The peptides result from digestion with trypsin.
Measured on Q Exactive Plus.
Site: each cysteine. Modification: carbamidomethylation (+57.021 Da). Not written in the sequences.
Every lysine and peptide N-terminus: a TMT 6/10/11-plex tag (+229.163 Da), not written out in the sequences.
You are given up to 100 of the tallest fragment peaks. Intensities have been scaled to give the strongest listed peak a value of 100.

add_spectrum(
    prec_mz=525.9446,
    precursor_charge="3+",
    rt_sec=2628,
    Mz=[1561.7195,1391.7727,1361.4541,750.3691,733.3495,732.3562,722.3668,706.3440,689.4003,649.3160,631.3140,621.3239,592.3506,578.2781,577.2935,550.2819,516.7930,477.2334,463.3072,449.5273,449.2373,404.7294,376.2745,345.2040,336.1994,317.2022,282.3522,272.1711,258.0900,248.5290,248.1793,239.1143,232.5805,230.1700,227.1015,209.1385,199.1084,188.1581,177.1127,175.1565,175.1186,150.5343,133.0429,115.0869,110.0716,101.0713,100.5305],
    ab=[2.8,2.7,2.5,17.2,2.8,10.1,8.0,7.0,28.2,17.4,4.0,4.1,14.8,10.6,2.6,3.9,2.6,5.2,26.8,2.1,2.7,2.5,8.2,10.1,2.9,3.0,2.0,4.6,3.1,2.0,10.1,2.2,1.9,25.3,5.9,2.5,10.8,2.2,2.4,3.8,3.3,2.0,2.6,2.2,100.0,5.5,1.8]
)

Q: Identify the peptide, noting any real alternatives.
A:
* SCTATHPESK | almost certain, 99%

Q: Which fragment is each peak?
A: 110.0716 [immonium H]; 133.0429 [immonium C(cam)]; 199.1084 [int. PE-CO]; 227.1015 [int. PE]; 230.1700 [whole tag]; 239.1143 [int. TH]; 317.2022 [b1]; 336.1994 [y4-H2O^2]; 345.2040 [y4^2]; 376.2745 [y1]; 404.7294 [y5-H2O^2]; 449.2373 [a2]; 463.3072 [y2]; 477.2334 [b2]; 550.2819 [a3]; 578.2781 [b3]; 592.3506 [y3]; 621.3239 [a4]; 631.3140 [b4-H2O]; 649.3160 [b4]; 689.4003 [y4]; 722.3668 [a5]; 732.3562 [b5-H2O]; 750.3691 [b5]

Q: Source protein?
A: Ig-like domain-containing protein (A0A8C0Q611), residues 303 to 312 (not unique: other genes encoding it, 9).

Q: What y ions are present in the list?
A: y1, y2, y3 and y4.

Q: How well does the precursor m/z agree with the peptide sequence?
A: Error -0.5 ppm vs. calculated m/z 525.9449.